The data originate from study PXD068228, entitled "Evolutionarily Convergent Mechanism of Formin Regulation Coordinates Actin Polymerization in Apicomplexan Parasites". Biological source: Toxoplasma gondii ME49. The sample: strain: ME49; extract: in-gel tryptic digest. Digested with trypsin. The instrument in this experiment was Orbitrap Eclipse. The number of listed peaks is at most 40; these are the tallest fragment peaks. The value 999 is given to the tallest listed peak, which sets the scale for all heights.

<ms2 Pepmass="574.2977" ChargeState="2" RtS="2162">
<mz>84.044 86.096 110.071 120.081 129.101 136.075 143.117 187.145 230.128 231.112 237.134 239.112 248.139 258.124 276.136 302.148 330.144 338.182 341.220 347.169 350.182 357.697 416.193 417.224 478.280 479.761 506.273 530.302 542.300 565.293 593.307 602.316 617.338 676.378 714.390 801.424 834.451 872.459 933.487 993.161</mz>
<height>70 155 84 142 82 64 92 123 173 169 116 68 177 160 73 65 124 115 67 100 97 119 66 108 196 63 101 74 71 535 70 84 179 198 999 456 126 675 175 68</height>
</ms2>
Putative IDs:
1) QFASPSLGNAR (very high, 99%)
Modifications: none
Chemical formula: C49H78N16O16
Calculated mass: 1146.5782 Da
Precursor error: +2.3 ppm
Explained intensity: 63%
Bonds covered: 6 of 10
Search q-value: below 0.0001
Protein: Uncharacterized protein (TGME49_258970, S8F418)
Species: Toxoplasma gondii
Observed mass: 1146.581 Da
Order not fixed by the main ion series: Q1-F2, G8-R11
Ions assigned:
84.04  immonium Q-NH3
86.10  immonium L/I
120.08  immonium F
248.14  a2
258.12  b2-H2O
276.14  b2
330.14  b3-NH3
347.17  b3
357.70  y7^2
416.19  b4-H2O
417.22  y4
530.30  y5
565.29  precursor-H2O^2
617.34  y6
714.39  y7
801.42  y8
872.46  y9
Another precursor seems to contribute: VHTPALGAAGGAM[+15.9949]GPGVASTPPPHK/4 at m/z 574.30, with b2 237.13, b3 338.18, y4 478.28, b5 506.27, b7 676.38, y8 834.45